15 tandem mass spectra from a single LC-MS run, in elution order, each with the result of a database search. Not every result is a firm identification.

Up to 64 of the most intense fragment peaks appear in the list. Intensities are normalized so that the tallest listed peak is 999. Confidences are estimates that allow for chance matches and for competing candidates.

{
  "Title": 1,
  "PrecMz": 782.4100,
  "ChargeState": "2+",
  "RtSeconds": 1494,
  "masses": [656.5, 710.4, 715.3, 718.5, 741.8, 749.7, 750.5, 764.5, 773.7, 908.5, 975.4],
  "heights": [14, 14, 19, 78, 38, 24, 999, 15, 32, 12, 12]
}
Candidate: [+229.1629]-AQNISSNANM[+15.9949]LR (possible, 60%)
Annotation: 773.7 precursor-H2O^2+

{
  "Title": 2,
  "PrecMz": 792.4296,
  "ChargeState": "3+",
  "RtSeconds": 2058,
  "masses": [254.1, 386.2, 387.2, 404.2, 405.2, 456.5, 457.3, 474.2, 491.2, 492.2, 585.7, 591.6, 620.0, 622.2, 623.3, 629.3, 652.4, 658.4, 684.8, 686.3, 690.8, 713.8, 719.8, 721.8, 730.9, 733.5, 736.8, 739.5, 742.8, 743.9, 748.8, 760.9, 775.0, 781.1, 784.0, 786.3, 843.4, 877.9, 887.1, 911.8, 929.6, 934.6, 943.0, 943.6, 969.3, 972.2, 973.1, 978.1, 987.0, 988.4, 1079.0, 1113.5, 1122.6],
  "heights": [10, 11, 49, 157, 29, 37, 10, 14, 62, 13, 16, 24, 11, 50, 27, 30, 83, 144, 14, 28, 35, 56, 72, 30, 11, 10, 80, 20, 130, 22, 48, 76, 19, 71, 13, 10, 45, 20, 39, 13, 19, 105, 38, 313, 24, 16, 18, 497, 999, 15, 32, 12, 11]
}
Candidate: [+229.1629]-VQPK[+229.1629]PPHGAAENSLSPSSN (confident, 99%)
Precursor error: +1.0 ppm
Bonds covered: 6 of 18
Annotation: 387.2 y4-NH3, 404.2 y4, 405.2 y4 13C, 456.5 b4^2+, 491.2 y5, 492.2 y5 13C, 622.2 b7^2+, 652.4 b15-H2O^3+ or b15-NH3^3+, 658.4 b15^3+, 686.3 b9^2+, 721.8 b10^2+, 742.8 b18-H2O^3+ or b18-NH3^3+, 943.0 b14^2+, 987.0 b15^2+

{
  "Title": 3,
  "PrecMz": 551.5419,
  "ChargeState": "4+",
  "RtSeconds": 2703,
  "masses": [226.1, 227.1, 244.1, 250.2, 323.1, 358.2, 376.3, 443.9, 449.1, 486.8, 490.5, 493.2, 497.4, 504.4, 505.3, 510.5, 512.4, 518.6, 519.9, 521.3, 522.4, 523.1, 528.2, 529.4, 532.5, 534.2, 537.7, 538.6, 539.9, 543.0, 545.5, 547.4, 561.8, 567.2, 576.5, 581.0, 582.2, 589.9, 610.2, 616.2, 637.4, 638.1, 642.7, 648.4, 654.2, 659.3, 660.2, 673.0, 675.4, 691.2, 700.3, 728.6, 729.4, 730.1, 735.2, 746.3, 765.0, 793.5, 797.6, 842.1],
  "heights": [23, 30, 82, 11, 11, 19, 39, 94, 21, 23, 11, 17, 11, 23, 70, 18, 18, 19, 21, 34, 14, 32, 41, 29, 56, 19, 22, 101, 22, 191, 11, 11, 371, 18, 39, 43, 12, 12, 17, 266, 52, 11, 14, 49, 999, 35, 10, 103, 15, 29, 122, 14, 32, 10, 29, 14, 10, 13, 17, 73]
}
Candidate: [+229.1629]-DSLNEAWADLLELLDTR (probable, 90%)
Precursor error: +0.6 ppm
Bonds covered: 3 of 16
Annotation: 486.8 y8^2+, 504.4 y4, 616.2 b9^2+, 659.3 b4, 660.2 b4 13C, 673.0 y11^2+ or b10^2+

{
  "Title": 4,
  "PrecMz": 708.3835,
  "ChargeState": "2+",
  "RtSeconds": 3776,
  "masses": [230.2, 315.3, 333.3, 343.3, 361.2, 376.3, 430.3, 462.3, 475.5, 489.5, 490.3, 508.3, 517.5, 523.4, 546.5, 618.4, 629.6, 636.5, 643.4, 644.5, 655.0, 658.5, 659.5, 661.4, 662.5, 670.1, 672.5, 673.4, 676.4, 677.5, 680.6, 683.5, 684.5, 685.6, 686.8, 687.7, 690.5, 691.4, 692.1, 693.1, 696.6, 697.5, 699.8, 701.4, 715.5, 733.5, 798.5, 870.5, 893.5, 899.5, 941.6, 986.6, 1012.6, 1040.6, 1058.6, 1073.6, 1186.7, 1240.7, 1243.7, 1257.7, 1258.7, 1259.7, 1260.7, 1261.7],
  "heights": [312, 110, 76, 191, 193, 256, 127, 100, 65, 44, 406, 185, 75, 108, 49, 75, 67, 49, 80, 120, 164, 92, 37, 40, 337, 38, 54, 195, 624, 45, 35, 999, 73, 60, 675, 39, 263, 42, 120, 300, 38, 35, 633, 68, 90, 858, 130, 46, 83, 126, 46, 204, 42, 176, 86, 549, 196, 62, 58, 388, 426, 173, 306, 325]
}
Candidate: [+229.1629]-LSSTDC[+57.0215]FK[+229.1629] (confident, 99%)
Precursor error: -0.5 ppm
Bonds covered: 7 of 7
Annotation: 315.3 a1, 343.3 b1, 376.3 y1, 430.3 b2, 489.5 a3, 517.5 b3, 523.4 y2, 618.4 b4, 683.5 y3, 684.5 y3 13C, 699.8 precursor-H2O^2+, 715.5 b5-H2O, 733.5 b5, 798.5 y4, 893.5 b6, 899.5 y5, 986.6 y6, 1012.6 a7, 1040.6 b7, 1073.6 y7

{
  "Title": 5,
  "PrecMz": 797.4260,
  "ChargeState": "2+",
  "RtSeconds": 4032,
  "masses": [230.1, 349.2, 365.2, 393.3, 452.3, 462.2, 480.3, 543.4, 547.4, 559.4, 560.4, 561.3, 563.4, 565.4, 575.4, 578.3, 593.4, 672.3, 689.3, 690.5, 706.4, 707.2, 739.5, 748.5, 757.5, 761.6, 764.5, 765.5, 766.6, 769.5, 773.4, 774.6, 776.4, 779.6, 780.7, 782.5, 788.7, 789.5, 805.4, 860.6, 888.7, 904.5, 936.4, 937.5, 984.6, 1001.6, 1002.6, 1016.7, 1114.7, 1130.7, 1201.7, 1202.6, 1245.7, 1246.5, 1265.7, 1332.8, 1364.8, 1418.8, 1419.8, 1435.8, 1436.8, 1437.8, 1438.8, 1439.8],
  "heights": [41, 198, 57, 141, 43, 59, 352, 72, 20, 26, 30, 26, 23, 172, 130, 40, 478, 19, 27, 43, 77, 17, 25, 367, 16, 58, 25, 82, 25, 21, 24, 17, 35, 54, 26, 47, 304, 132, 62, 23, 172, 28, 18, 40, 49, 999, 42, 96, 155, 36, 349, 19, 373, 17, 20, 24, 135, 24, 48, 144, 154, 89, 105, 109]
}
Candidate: [+229.1629]-YSLPVVQNDSSR (confident, 99%)
Precursor error: +0.8 ppm
Bonds covered: 11 of 11
Annotation: 349.2 y3, 365.2 a1, 393.3 b1, 452.3 a2, 462.2 b2-H2O, 480.3 b2, 560.4 y5-H2O, 565.4 a3, 575.4 b3-H2O, 578.3 y5, 593.4 b3, 689.3 y6-NH3, 690.5 b4, 706.4 y6, 707.2 y6 13C, 761.6 a5, 788.7 precursor-H2O^2+, 789.5 b5, 805.4 y7, 860.6 a6, 888.7 b6, 904.5 y8, 984.6 y9-NH3, 1001.6 y9, 1002.6 y9 13C, 1016.7 b7, 1114.7 y10, 1130.7 b8, 1201.7 y11, 1202.6 y11 13C, 1245.7 b9, 1246.5 b9 13C, 1332.8 b10, 1419.8 b11

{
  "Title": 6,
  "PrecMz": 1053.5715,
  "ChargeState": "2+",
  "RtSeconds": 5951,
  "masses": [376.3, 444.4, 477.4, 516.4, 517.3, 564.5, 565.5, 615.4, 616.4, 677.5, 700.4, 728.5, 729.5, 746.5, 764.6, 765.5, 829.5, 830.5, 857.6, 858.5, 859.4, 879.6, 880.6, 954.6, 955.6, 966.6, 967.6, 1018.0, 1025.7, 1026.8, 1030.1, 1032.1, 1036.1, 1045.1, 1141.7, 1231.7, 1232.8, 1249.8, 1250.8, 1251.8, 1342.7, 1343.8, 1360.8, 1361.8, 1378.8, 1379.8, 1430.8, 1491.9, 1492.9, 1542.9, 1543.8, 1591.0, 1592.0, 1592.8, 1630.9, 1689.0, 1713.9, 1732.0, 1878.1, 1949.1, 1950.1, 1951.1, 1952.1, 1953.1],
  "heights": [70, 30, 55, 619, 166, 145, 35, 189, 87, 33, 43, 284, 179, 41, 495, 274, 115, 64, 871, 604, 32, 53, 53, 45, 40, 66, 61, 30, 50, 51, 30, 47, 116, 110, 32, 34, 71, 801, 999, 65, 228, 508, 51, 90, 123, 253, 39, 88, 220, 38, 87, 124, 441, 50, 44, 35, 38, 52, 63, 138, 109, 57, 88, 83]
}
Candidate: [+229.1629]-GGGDVLEPVSSDSLSTK[+229.1629] (confident, 99%)
Precursor error: +1.3 ppm
Bonds covered: 12 of 16
Annotation: 376.3 y1, 477.4 y2, 516.4 b4, 517.3 b4 13C, 564.5 y3, 565.5 y3 13C, 615.4 b5, 616.4 b5 13C, 677.5 y4, 700.4 a6, 728.5 b6, 764.6 y5, 765.5 y5 13C, 829.5 a7, 857.6 b7, 858.5 b7 13C, 879.6 y6, 954.6 b8, 966.6 y7, 1025.7 a9, 1231.7 y10-H2O, 1232.8 y10-NH3, 1249.8 y10, 1342.7 b12, 1360.8 y11-H2O, 1361.8 y11-NH3, 1378.8 y11, 1491.9 y12, 1542.9 b14, 1591.0 y13, 1689.0 y14-NH3, 1713.9 b16-NH3

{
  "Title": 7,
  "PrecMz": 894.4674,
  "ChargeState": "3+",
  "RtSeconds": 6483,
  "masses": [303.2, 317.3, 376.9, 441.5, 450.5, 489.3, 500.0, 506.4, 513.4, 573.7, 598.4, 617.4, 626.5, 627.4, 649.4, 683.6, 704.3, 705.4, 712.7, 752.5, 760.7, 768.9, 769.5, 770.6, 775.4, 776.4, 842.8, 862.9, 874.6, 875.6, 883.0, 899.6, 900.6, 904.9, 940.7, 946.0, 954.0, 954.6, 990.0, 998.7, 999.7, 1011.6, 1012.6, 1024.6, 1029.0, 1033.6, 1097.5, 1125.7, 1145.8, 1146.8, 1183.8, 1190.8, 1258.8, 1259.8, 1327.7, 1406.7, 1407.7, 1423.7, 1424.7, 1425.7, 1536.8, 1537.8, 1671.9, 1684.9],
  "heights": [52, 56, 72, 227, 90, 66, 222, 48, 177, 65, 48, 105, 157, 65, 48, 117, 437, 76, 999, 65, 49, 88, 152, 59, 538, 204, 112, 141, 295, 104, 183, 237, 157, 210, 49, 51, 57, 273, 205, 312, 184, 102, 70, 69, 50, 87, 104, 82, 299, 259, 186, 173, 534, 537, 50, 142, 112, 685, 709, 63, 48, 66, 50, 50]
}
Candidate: [+229.1629]-SPVIGSEVFLPNSNHVASGAGEAGR (confident, 99%)
Precursor error: +1.2 ppm
Bonds covered: 15 of 24
Annotation: 303.2 y3, 317.3 b1, 450.5 b7^2+, 489.3 y5, 500.0 b8^2+, 506.4 y11^2+, 513.4 b3, 617.4 y7, 626.5 b4, 627.4 b4 13C, 683.6 b5, 704.3 y8, 705.4 y8 13C, 712.7 y15^2+, 752.5 b6-H2O, 768.9 y16^2+, 775.4 y9, 776.4 y9 13C, 842.8 y17^2+, 874.6 y10, 875.6 y10 13C, 883.0 y18-H2O^2+, 899.6 b7, 900.6 b7 13C, 904.9 b15^2+, 954.0 b16^2+, 990.0 b17^2+, 998.7 b8, 999.7 b8 13C, 1011.6 y11, 1012.6 y11 13C, 1097.5 b20^2+, 1145.8 b9, 1146.8 b9 13C, 1258.8 b10, 1406.7 y15-NH3, 1407.7 y15-NH3 13C, 1423.7 y15, 1424.7 y15 13C, 1536.8 y16

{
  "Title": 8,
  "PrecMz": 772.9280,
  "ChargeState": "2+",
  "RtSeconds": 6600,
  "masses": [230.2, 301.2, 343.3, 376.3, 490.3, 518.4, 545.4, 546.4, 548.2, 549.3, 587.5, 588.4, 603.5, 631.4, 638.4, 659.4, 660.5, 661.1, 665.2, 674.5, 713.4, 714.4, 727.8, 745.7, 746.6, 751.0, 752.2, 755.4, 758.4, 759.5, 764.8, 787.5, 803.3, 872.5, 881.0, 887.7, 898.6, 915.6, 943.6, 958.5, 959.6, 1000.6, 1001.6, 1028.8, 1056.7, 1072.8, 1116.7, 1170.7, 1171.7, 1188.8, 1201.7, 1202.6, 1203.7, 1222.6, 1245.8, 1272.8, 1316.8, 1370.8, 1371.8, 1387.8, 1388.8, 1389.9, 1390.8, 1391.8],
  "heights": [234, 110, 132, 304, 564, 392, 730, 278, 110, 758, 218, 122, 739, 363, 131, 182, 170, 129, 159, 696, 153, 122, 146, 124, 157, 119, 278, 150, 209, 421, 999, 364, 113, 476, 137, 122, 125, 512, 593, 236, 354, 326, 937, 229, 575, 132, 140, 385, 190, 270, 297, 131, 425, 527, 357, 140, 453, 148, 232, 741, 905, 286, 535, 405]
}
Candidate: [+229.1629]-LSDNIGELEAVR (probable, 90%)
Precursor error: +0.4 ppm
Bonds covered: 5 of 11
Annotation: 343.3 b1, 545.4 b3, 546.4 b3 13C, 587.5 y5, 631.4 a4, 659.4 b4, 755.4 b5-NH3 or y7-H2O, 764.8 precursor-NH3^2+, 958.5 b7, 1000.6 y9, 1370.8 b11

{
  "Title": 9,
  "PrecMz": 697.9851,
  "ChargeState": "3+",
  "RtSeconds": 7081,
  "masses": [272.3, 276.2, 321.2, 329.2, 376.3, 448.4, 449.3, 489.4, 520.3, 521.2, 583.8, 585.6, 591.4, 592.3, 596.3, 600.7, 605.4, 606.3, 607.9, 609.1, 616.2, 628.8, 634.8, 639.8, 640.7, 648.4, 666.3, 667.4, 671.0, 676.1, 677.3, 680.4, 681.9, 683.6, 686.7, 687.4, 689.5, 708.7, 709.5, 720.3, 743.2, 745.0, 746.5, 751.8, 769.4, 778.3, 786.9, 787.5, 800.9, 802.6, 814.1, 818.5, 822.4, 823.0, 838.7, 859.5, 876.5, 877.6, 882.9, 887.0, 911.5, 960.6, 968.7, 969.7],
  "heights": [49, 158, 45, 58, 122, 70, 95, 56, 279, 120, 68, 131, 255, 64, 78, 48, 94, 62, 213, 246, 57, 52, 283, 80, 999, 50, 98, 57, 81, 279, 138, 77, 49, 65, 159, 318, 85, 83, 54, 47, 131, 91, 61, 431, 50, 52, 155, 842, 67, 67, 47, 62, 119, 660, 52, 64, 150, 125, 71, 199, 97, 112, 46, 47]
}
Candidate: [+42.0106]-MFQAAERPQEWAM[+15.9949]EGPR (confident, 99%)
Precursor error: +1.5 ppm
Bonds covered: 10 of 16
Annotation: 272.3 y2, 321.2 b2, 329.2 y3, 449.3 b3, 520.3 b4, 521.2 b4 13C, 591.4 b5 or y15^3+, 605.4 y5, 609.1 y10^2+, 640.7 y16^3+, 720.3 b6, 751.8 y12^2+, 786.9 y13^2+, 822.4 y14^2+, 859.5 b7-NH3, 876.5 b7

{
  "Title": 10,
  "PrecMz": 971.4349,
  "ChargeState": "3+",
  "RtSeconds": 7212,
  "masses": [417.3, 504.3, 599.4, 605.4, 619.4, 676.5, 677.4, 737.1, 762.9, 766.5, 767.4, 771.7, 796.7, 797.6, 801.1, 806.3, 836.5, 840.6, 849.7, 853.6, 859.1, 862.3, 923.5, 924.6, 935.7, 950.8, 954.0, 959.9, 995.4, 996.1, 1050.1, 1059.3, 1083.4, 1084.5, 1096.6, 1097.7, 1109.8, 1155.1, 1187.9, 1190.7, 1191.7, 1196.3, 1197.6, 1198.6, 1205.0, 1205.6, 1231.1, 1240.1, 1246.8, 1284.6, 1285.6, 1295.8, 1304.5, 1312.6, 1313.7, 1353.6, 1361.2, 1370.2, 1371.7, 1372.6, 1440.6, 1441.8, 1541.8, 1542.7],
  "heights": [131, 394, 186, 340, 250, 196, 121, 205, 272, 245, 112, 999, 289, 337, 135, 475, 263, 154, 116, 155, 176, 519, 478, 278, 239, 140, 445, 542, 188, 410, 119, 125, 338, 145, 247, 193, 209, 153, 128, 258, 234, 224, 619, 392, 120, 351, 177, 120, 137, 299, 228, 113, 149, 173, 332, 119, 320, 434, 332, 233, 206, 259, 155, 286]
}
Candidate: [+229.1629]-ELFFSDQTDQTSSNC[+57.0215]SC[+57.0215]ATSELR (confident, 99%)
Precursor error: +0.9 ppm
Bonds covered: 15 of 22
Annotation: 417.3 y3, 504.3 y4, 599.4 y10^2+ or b8^2+, 605.4 y5, 619.4 b3, 676.5 y6, 737.1 y13^2+, 766.5 b4, 767.4 b4 13C, 771.7 b11^2+, 801.1 y14^2+, 836.5 y7, 849.7 b13-H2O^2+ or y15-H2O^2+, 853.6 b5, 923.5 y8, 924.6 y8 13C, 995.4 b15^2+, 1083.4 y9, 1084.5 y9 13C, 1096.6 b7, 1097.7 b7 13C, 1197.6 b8 or y10, 1205.0 b19^2+, 1284.6 y11, 1285.6 y11 13C, 1295.8 b9-NH3, 1312.6 b9, 1353.6 y12-H2O, 1371.7 y12, 1372.6 y12 13C, 1440.6 b10, 1541.8 b11

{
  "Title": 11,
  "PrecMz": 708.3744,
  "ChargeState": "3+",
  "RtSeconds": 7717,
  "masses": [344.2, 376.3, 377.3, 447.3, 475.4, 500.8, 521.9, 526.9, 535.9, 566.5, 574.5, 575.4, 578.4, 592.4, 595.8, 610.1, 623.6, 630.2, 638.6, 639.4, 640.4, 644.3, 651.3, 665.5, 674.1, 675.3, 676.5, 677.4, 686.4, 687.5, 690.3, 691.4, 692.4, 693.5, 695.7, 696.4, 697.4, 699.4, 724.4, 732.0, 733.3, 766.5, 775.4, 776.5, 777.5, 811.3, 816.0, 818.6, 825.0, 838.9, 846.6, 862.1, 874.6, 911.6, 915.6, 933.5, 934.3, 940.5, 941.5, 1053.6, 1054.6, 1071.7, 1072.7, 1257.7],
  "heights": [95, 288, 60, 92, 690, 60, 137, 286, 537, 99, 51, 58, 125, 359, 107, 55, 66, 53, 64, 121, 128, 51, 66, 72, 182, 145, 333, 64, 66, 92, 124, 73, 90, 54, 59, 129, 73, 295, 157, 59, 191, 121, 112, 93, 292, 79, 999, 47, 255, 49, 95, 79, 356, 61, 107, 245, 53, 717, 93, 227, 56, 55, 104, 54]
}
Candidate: [+229.1629]-ALFDGLSHIYTTQGQSR (confident, 99%)
Precursor error: +0.2 ppm
Bonds covered: 9 of 16
Annotation: 447.3 y4, 521.9 y14^3+, 526.9 b8-H2O^2+, 535.9 b8^2+, 575.4 y5, 592.4 b9^2+, 595.8 y10^2+, 639.4 y11^2+, 674.1 b10^2+, 676.5 b4 or y6, 724.4 y13^2+ or b11^2+, 733.3 b5, 775.4 b12^2+, 777.5 y7, 818.6 a6, 838.9 b13^2+, 846.6 b6, 915.6 b7-H2O, 933.5 b7, 940.5 y8, 941.5 y8 13C, 1053.6 y9, 1054.6 y9 13C

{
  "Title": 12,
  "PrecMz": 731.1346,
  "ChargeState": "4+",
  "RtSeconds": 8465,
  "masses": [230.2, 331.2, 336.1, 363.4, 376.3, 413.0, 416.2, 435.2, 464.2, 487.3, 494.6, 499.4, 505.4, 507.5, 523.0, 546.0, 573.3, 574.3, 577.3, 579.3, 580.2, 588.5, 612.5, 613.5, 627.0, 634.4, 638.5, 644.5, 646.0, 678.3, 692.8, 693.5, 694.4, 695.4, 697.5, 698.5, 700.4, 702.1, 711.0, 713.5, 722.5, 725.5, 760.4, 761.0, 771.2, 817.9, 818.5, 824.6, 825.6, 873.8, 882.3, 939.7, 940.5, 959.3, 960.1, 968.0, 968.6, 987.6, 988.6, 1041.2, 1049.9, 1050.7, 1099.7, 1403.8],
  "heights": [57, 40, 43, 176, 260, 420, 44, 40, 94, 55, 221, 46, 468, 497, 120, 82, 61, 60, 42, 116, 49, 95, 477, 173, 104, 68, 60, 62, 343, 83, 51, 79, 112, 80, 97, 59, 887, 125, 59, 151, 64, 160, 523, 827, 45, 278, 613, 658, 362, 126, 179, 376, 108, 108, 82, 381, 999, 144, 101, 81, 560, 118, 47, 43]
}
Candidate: [+229.1629]-TPALIVYGDQDPM[+15.9949]GQTSFEHLK[+229.1629] (confident, 99%)
Precursor error: +1.6 ppm
Bonds covered: 12 of 21
Annotation: 331.2 b1, 363.4 b5^2+, 376.3 y1, 413.0 b6^2+, 494.6 b7^2+, 499.4 b3, 507.5 y11^3+, 523.0 b8^2+, 546.0 y7^2+ or y12^3+, 588.5 y13^3+, 612.5 b4, 613.5 b4 13C, 627.0 y14^3+, 638.5 y9^2+, 644.5 b10^2+, 646.0 y15^3+, 692.8 b11-H2O^2+, 697.5 a5, 700.4 y16^3+, 702.1 b11^2+, 725.5 b5, 760.4 y11^2+, 817.9 y12^2+, 824.6 b6, 825.6 b6 13C, 882.3 y13^2+, 939.7 y14^2+, 968.0 y15^2+, 987.6 b7, 988.6 b7 13C, 1049.9 y16^2+

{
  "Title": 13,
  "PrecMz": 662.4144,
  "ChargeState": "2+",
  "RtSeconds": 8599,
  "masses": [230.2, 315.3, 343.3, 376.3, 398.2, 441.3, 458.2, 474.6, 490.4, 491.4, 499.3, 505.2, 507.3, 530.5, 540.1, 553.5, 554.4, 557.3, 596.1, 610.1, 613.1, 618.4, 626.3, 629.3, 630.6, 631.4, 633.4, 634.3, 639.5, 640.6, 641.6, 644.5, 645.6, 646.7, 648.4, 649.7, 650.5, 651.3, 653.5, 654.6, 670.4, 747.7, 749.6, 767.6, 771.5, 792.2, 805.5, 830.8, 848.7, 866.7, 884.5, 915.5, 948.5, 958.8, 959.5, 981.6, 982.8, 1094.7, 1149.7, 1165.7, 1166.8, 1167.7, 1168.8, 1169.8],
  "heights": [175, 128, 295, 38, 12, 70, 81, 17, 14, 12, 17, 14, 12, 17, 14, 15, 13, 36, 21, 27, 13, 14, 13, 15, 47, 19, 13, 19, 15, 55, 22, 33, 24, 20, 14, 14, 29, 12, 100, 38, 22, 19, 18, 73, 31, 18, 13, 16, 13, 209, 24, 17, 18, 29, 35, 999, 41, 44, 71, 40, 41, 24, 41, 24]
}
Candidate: [+229.1629]-LPLTLVPGER (confident, 99%)
Precursor error: +1.3 ppm
Bonds covered: 7 of 9
Annotation: 315.3 a1, 343.3 b1, 441.3 y4-NH3, 458.2 y4, 557.3 y5, 653.5 precursor-H2O^2+, 670.4 y6, 767.6 b5, 771.5 y7, 866.7 b6, 884.5 y8, 981.6 y9, 982.8 y9 13C, 1149.7 b9

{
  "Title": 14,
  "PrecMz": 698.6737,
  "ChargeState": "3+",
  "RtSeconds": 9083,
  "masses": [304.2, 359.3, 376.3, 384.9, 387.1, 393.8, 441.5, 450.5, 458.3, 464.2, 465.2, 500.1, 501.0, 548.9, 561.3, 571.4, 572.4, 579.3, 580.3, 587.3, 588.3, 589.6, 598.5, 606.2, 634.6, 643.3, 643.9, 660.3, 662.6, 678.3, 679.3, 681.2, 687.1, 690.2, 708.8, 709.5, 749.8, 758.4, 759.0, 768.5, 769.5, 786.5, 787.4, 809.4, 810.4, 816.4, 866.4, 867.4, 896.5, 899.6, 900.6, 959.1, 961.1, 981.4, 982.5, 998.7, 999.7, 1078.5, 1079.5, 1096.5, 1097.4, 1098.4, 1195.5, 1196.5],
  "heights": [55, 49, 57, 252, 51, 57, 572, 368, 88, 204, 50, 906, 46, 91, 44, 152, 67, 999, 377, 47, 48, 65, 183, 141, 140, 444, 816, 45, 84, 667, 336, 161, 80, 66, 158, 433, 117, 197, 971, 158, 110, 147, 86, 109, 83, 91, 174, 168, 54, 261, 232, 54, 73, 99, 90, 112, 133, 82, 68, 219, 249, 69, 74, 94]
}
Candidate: [+229.1629]-EVLQSLVDDGMVDC[+57.0215]ER (confident, 99%)
Precursor error: +1.0 ppm
Bonds covered: 13 of 15
Annotation: 304.2 y2, 359.3 b1, 393.8 b5^2+, 450.5 b6^2+, 458.3 b2, 464.2 y3, 465.2 y3 13C, 548.9 y9^2+, 561.3 y4-H2O, 571.4 b3, 572.4 b3 13C, 579.3 y4, 580.3 y4 13C, 598.5 y10^2+, 634.6 b10-H2O^2+, 643.3 b10^2+, 660.3 y5-H2O, 678.3 y5, 679.3 y5 13C, 708.8 b11^2+, 758.4 b12^2+, 768.5 b5-H2O, 786.5 b5, 787.4 b5 13C, 809.4 y6, 816.4 b13^2+, 866.4 y7, 899.6 b6, 981.4 y8, 998.7 b7, 1078.5 y9-H2O, 1079.5 y9-H2O 13C, 1096.5 y9, 1195.5 y10

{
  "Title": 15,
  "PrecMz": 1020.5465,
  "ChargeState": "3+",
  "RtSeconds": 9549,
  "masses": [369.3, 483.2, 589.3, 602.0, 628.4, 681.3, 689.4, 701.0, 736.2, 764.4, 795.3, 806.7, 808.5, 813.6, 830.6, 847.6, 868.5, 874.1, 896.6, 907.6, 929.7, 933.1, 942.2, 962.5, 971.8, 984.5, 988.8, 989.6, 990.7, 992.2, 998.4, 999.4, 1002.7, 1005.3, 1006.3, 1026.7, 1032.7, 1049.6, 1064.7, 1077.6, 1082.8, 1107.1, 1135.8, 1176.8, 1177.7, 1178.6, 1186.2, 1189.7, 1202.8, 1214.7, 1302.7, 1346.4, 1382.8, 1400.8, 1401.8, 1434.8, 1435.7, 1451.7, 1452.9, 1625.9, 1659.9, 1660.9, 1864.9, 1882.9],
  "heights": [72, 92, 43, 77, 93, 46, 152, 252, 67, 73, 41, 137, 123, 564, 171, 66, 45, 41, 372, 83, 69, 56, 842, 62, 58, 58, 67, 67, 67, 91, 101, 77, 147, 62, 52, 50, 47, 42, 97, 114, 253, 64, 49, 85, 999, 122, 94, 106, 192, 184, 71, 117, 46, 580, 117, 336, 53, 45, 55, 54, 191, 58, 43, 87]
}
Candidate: [+229.1629]-GASEGPPAPALPC[+57.0215]PGAPTPSPLPTVAAPPR (probable, 90%)
Precursor error: +2.1 ppm
Bonds covered: 8 of 29
Annotation: 369.3 y3, 589.3 b11^2+, 602.0 y12^2+, 701.0 y14^2+, 808.5 y8, 813.6 y17^2+, 830.6 b16^2+, 868.5 a8, 896.6 b8, 929.7 b18^2+, 933.1 y19-H2O^2+, 942.2 y19^2+, 989.6 y20-H2O^2+, 998.4 y20^2+, 1064.7 b10, 1082.8 y22^2+, 1177.7 b11, 1178.6 b11 13C, 1202.8 y12, 1346.4 b27^2+, 1382.8 y14-H2O, 1400.8 y14, 1401.8 y14 13C, 1434.8 b13, 1435.7 b13 13C, 1625.9 y17, 1659.9 b16, 1660.9 b16 13C, 1882.9 y19

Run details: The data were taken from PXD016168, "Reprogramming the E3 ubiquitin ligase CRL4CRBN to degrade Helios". Sampled organism(s): Homo sapiens. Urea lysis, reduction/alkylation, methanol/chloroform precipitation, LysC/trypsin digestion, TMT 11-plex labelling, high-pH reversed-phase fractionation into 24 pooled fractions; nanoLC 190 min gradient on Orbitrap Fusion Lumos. The proteins had been digested by trypsin. Which instrument and fragmentation? Orbitrap Fusion Lumos and CID. The fragment scans are low resolution (about ±0.5 m/z).